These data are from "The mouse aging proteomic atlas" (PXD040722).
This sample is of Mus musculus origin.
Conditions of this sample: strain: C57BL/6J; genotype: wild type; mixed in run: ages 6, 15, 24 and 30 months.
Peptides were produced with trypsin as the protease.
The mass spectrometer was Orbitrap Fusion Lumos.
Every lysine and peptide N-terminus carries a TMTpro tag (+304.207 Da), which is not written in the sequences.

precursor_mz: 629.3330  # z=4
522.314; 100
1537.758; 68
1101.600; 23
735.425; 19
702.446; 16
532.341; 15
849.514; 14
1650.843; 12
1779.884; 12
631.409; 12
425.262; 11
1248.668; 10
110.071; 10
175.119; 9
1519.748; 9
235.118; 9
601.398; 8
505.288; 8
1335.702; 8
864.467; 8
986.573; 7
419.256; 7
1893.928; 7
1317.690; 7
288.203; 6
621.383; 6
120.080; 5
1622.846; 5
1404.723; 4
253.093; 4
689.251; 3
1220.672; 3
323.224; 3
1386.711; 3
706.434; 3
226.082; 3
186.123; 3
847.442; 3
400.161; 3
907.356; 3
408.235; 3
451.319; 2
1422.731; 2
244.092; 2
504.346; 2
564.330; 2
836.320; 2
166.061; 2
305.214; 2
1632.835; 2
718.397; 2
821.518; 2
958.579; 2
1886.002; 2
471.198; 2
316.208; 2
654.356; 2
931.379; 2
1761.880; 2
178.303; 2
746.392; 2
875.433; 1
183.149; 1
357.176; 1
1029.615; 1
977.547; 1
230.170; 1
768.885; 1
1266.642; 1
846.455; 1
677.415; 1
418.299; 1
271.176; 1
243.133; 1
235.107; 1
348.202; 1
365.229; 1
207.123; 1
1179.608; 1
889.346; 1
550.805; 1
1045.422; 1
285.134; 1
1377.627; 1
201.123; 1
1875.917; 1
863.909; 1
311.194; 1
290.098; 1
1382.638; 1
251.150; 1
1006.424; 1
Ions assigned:
110.071	Imm-H
120.080	Imm-F
175.119	y1
207.123	internal PH-CO
226.082	internal EN-H2O
235.107	internal FS
235.118	internal PH
243.133	internal LE
244.092	internal EN
251.150	internal HL
253.093	internal HD
271.176	y2-NH3
285.134	internal FH
288.203	y2
290.098	internal SSD
305.214	cleaved tag
311.194	y5 2+
348.202	internal PHL
357.176	internal LEN
400.161	internal FHD
408.235	y3-NH3
419.256	b1
425.262	y3
471.198	internal AFHD
504.346	a2
505.288	y4-NH3
522.314	y4
532.341	b2
621.383	y5
631.409	b3
702.446	b4
718.397	y6-NH3
735.425	y6
821.518	a5
846.455	y7-H2O
847.442	y7-NH3
849.514	b5
864.467	y7
958.579	a6
977.547	y8
986.573	b6
1101.600	b7
1179.608	y10
1220.672	a8
1248.668	b8
1266.642	y11
1317.690	b9-H2O
1335.702	b9
1404.723	b10-H2O
1422.731	b10
1519.748	b11-H2O
1537.758	b11
1622.846	a12
1632.835	b12-H2O
1650.843	b12
1761.880	b13-H2O
1779.884	b13
1875.917	b14-H2O
1893.928	b14
Candidates:
* NLVAFHDFSSDLENVPHLR [99%]
Modifications: only the fixed ones
Chemical formula: C107[13C]7H173N29[15N]2O33
Calculated monoisotopic mass: 2513.2988 Da
Mass error: +1.6 ppm
From protein: Prolargin (Prelp, Q9JK53)
Protein positions: 331-349
Organism: Mus musculus
Precursor neutral mass: 2513.303 Da
Termini: one end was not made by the enzyme
Stretches of unproven order: none